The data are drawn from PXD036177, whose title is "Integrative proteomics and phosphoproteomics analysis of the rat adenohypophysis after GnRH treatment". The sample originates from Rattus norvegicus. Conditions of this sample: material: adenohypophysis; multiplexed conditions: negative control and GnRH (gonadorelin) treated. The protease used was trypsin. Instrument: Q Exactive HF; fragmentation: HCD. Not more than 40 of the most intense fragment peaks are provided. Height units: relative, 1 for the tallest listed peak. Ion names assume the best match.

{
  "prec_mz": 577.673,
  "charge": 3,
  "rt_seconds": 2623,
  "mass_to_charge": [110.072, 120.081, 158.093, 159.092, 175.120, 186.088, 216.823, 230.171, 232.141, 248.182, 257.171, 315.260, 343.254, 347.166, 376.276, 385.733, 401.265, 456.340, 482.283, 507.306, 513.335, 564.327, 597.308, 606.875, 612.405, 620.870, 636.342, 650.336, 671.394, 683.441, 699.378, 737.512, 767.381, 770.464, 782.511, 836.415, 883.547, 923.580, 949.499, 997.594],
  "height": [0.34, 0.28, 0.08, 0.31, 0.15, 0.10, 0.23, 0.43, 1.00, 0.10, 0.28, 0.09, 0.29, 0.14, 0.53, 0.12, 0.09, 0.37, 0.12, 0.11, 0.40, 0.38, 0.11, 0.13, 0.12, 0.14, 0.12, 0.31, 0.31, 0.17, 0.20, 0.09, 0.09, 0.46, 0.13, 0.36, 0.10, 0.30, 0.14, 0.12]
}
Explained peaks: 376.276 = y1 +K(tmt), 513.335 = y2 +H, 257.171 = y2 2+, 612.405 = y3 +V, 683.441 = y4 +A, 782.511 = y5 +V, 650.336 = b3 +(tmt)-YEQ, 836.415 = b4 +W, 949.499 = b5 +I, 110.072 = immonium H, 159.092 = immonium W, 230.171 = tag ion
Top hit: (tmt)-YEQWIVAVHK(tmt)
Assignment confidence: firm
Share of listed intensity explained: 38%; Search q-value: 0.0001; Stretches of unproven order: Y1-Q3